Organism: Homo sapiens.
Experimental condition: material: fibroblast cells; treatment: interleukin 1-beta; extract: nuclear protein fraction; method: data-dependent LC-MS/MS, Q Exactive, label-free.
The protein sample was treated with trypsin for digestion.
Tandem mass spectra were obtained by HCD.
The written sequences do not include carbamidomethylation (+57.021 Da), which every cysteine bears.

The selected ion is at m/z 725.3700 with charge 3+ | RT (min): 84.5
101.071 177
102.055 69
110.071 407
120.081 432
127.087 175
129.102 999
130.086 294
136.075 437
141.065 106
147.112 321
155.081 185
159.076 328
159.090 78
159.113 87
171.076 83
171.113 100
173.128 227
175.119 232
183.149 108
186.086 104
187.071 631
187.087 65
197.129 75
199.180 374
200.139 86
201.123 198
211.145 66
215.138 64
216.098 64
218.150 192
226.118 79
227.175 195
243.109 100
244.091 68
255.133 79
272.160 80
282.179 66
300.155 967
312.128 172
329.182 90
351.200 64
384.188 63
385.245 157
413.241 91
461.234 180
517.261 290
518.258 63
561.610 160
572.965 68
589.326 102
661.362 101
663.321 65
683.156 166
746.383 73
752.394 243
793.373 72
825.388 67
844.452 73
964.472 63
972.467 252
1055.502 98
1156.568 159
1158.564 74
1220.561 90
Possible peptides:
1. GEILIGGQSVTM[+15.9949]GYYKNEAK 90%
Error: +7.2 ppm; Share of listed intensity explained: 54%; Bonds covered: 10 of 19; Measured neutral mass: 2173.088 Da; Order not shown by the fragments: G1-E2, I5-V10, T11-M12, G13-Y14, N17-E18
Fragment ions: 129.10 y1-H2O | 300.16 b3 | 187.07 b2 | 136.08 Y immonium | 159.08 a2 | 147.11 y1 | 130.09 y1-NH3 | 972.47 y8 | 752.39 y6 | 201.12 y2-NH3 | 218.15 y2 | 461.23 y4 | 101.07 Q immonium | 1156.57 y10-CH4SO | 385.25 a4 | 589.33 y5 | 243.11 int(GGQ) | 413.24 b4 | 1220.56 y10 | 329.18 y3-H2O | 200.14 y2-H2O | 272.16 a3 | 102.06 E immonium